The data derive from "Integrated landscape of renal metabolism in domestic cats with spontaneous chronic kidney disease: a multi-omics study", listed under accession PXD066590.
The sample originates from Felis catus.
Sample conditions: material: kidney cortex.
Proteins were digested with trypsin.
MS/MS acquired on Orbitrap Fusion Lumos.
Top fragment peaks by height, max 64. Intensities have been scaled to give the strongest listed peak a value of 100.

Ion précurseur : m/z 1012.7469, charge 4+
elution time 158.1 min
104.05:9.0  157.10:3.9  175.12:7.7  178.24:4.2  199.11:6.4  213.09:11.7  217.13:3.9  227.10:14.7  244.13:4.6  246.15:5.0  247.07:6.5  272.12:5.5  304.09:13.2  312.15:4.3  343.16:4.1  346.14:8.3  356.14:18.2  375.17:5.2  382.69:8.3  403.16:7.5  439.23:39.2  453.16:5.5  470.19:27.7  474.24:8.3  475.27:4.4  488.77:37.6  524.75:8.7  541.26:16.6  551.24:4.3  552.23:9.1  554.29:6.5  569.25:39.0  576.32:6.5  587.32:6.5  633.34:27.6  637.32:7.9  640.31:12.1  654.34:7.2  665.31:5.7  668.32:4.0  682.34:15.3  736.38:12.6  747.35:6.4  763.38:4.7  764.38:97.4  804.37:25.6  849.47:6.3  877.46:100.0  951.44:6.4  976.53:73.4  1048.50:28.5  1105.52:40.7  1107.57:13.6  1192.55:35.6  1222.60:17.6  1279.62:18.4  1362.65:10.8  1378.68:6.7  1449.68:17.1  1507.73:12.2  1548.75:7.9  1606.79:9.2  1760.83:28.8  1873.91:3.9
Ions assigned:
175.12 → y1 +R
246.15 → y2 +A
474.24 → y4 +NN
587.32 → y5 +L
747.35 → y6 +C[Carbamidomethyl]
804.37 → y7 +G
951.44 → y8 +F
1048.50 → y9 +P
524.75 → y9(2+)
1105.52 → y10 +G
1192.55 → y11 +S
1362.65 → y13 +GL
1449.68 → y14 +S
1548.75 → y15 +V
1760.83 → y17 +PD
1873.91 → y18 +L
475.27 → b3 +[TMT6plex]-ASS
576.32 → b4 +T
633.34 → b5 +G
764.38 → b6 +M
877.46 → b7 +I
976.53 → b8 +V
1107.57 → b9 +M
1222.60 → b10 +D
1279.62 → b11 +G
1378.68 → b12 +V
1507.73 → b13 +E
1606.79 → b14 +V
736.38 → a6
849.47 → a7
157.10 → int GV
199.11 → int PE-CO
213.09 → int PD
227.10 → int PE
244.13 → int VSG
247.07 → int MD
272.12 → int DGV
304.09 → int MDG
312.15 → int PDV
343.16 → int ENV
346.14 → int VMD
356.14 → int PEE
403.16 → int VMDG
470.19 → int PEEN
569.25 → int PEENV
682.34 → int PEENVL
104.05 → immonium M
Suggested sequence: [TMT6plex]-ASSTGMIVMDGVEVPEENVLPDVSGLSGPFGC[Carbamidomethyl]LNNAR
Estimated confidence: 0.99
Modified residues: a TMT 6/10/11-plex tag on the N-terminus and carbamidomethylation on C32
Elemental formula: C169[13C]4H280N45[15N]O59S3
Calculated mass: 4046.9590 Da
Precursor error: -0.1 ppm
Explained intensity: 82%
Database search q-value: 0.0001
Protein match: Glutaryl-CoA dehydrogenase, mitochondrial (GCDH, A0ABI8ARR6)
Protein positions: 258-294
Order not fixed by the main ion series: A1-S3, P15-V19, P21-D22, G25-L26